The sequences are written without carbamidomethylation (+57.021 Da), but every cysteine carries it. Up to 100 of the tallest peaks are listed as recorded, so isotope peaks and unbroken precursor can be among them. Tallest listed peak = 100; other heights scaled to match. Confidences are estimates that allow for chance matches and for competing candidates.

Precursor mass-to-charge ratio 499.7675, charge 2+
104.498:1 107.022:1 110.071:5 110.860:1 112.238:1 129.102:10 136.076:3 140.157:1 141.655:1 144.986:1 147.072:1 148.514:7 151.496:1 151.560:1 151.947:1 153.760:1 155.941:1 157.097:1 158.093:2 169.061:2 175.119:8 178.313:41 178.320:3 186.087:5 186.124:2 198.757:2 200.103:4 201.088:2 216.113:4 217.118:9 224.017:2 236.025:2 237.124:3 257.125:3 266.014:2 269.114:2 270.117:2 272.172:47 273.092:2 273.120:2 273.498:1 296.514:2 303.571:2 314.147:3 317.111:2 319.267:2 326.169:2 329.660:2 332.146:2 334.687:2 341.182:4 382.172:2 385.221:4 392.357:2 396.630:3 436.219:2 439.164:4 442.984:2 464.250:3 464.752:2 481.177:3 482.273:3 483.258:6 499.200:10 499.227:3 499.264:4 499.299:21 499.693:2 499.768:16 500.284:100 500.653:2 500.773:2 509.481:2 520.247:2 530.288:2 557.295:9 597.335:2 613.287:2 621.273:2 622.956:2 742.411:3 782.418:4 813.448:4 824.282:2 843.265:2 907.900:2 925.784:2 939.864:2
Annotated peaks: 499.768 (prec^2) | 217.118 (y2) | 557.295 (y5) | 186.087 (b2) | 813.448 (y8) | 782.418 (b8) | 464.250 (y9^2) | 742.411 (y7) | 257.125 (b3) | 314.147 (b4) | 169.061 (b2-NH3) | 332.146 (y3) | 158.093 (a2) | 464.752 (y9^2+i) | 334.687 (y6-NH3^2)
Proposed peptide: ANAGKPKDPT
Match confidence: 0.99
Chemical formula: C42H71N13O15 | Calculated monoisotopic mass: 997.5193 Da | Source protein: Angiotensinogen (AGT, P01019) | Protein's organism: Homo sapiens | Precursor neutral mass: 997.520 Da | Peptide ends: one end was not made by the enzyme | Residues the ladder does not order: P6-K7, P9-T10

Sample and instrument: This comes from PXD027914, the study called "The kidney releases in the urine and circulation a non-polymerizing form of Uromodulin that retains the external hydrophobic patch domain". The biological material was derived from Homo sapiens. Experimental condition: method: Orbitrap Fusion Lumos, trypsin digest, EThcD. The digest was prepared with trypsin. The fragments were produced by HCD.